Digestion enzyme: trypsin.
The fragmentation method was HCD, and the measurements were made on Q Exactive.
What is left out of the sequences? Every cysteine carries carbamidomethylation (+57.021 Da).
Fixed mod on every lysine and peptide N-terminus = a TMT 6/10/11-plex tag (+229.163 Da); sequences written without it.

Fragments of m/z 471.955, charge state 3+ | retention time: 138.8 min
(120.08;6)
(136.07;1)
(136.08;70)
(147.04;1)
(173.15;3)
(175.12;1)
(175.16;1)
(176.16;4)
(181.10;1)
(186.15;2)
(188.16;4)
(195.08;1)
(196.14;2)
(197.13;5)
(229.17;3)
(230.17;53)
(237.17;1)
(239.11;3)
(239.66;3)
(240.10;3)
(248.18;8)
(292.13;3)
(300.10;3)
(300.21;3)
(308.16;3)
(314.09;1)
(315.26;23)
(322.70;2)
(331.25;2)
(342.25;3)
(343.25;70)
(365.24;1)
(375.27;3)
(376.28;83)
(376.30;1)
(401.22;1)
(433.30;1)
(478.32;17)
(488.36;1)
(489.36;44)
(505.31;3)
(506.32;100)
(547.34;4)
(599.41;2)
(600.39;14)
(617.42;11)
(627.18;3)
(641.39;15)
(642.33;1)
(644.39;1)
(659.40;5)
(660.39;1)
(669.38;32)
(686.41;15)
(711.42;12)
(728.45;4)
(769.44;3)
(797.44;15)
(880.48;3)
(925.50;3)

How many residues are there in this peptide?
Residues: 7.

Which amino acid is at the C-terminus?
Residue: lysine (K).

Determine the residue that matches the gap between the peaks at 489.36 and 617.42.
The interval measures 128.06 and matches glutamine (Q), residue mass 128.06.

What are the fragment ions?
{"Imm-Y": 136.08, "tag ion": 230.17, "int YQ": 292.13, "a1": 315.26, "b1": 343.25, "y1": 376.28, "a2": 478.32, "y2": 489.36, "b2": 506.32, "y3-H2O": 599.41, "y3-NH3": 600.39, "y3": 617.42, "a3": 641.39, "b3": 669.38, "y4-NH3": 728.45, "a4": 769.44, "b4": 797.44, "b5": 925.50}

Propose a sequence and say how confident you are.
LYYQQLK
Probability correct: 98%
Next best: -

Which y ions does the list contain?
y1, y2 and y3.

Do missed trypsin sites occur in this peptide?
None present.

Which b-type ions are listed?
b1, b2, b3, b4 and b5.